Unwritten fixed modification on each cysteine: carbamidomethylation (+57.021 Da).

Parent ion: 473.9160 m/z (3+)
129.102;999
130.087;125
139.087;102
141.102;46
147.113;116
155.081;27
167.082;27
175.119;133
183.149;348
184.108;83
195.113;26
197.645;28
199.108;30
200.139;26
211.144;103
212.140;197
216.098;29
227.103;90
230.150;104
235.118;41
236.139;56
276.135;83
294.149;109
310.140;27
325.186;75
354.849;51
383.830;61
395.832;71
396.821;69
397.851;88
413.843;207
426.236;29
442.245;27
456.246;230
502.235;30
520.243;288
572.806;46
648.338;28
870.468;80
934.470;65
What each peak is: 147.113 y1 | 294.149 y2 | 520.243 y4 | 648.338 y5 | 934.470 y8 | 572.806 y10 2+ | 276.135 b2 | 129.102 y1-H2O | 130.087 y1-NH3 | 230.150 y2-CH4SO | 456.246 y4-CH4SO | 502.235 y4-H2O | 870.468 y8-CH4SO | 212.140 b2-CH4SO | 325.186 int. PIN | 426.236 int. PINT
Interpretation: M[Oxidation]KPINTAKPEM[Oxidation]K (confidence 99%)
PTMs: oxidation on M1 and oxidation on M11
Precursor mass error: +0.0 ppm
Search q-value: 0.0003
Protein: ABC transporter, ATP-binding/permease protein (TDE_0359, Q73QT4)
Taxon: Treponema denticola
Order not shown by the fragments: M1-K2, P3-I4, N5-A7, P9-E10

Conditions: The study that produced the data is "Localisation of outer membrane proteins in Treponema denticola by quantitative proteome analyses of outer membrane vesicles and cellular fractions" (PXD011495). The specimen is from Treponema denticola ATCC 35405. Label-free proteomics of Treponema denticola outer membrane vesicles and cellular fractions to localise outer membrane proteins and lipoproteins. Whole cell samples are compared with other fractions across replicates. Sample conditions: strain: ATCC 35405. The enzyme used for digestion was trypsin. Data were collected with HCD fragmentation on Q Exactive.